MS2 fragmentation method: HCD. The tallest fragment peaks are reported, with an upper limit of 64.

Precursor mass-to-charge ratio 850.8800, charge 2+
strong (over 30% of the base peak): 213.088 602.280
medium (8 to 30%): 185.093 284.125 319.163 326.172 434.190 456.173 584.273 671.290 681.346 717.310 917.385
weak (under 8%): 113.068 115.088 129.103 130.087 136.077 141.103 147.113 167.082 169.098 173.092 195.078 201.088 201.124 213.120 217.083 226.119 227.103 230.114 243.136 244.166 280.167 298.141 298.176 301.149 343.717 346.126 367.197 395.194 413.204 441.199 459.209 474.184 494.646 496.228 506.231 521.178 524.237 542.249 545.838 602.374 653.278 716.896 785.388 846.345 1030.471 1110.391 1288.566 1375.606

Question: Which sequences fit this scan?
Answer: PDLSEELAEDPADGDK, 99%

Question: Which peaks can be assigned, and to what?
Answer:
y6	602.280
b2	213.088
y3	319.163
b3	326.172
y9	917.385
a2	185.093
int PADGD	456.173
y4	434.190
int DPA	284.125
y7	717.310
b6	671.290
y6-H2O	584.273
y10	1030.471
b4	413.204
b4-H2O	395.194
y1-H2O	129.103
int LS	201.124
y13	1375.606
b5-H2O	524.237
y12	1288.566
b5	542.249
y1-NH3	130.087
y8	846.345
int LSEE	459.209
a3	298.176
int SEE	346.126
y1	147.113
int PA-CO	141.103
b6-H2O	653.278
int AE	201.088
y3-H2O	301.149
int SE	217.083
int EL	243.136
b2-H2O	195.078
int AE-CO	173.092
int PA	169.098

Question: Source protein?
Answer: Dynein axonemal assembly factor 8 (DNAAF8, Q8IYS4), residues 63 to 78.

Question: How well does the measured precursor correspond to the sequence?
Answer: From the calculated m/z, 850.8785, an error of +1.8 ppm follows.

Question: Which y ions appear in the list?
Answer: y1, y3, y4, y6, y7, y8, y9, y10, y12 and y13.